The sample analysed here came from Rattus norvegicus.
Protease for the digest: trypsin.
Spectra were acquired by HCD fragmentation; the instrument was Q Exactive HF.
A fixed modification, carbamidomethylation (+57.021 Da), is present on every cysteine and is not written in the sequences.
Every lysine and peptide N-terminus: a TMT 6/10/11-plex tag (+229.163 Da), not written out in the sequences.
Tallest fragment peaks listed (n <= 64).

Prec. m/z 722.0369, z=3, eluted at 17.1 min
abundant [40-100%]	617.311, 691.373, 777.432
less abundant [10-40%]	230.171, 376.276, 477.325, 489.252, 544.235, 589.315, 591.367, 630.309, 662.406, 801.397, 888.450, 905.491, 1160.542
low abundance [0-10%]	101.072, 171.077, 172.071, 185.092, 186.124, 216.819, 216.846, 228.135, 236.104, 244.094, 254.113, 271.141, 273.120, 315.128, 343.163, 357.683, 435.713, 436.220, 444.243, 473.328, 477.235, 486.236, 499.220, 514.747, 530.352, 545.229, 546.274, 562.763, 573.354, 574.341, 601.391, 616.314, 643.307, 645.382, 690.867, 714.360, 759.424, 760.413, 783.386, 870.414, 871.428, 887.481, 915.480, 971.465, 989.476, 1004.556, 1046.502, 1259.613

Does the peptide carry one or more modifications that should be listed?
No, there is none to report.

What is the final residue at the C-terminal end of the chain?
Lysine (K).

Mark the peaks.
376.276: y1 +K | 477.325: y2 +T | 591.367: y3 +N | 662.406: y4 +A | 777.432: y5 +D | 905.491: y6 +Q | 1004.556: y7 +V | 489.252: b3 +SGD | 546.274: b4 +G | 617.311: b5 +A | 714.360: b6 +P | 801.397: b7 +S | 989.476: b9 +ST | 1046.502: b10 +G | 1160.542: b11 +N | 1259.613: b12 +V | 573.354: y3-H2O | 574.341: y3-NH3 | 645.382: y4-NH3 | 759.424: y5-H2O | 760.413: y5-NH3 | 887.481: y6-H2O | 444.243: y6-H2O²⁺ | 783.386: b7-H2O | 870.414: b8-H2O | 971.465: b9-H2O | 589.315: a5 | 172.071: internal-GN | 185.092: internal-PS | 228.135: internal-VQ | 244.094: internal-QD | 271.141: internal-GNV | 273.120: internal-TGN | 315.128: internal-QDA | 343.163: internal-VQD | 544.235: internal-PSSTGN | 101.072: imm. Q | 230.171: intact tag

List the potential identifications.
- SGDGAPSSTGNVQDANTK | almost certain, 99%

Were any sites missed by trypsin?
No missed sites.

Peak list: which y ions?
y1, y2, y3, y4, y5, y6 and y7.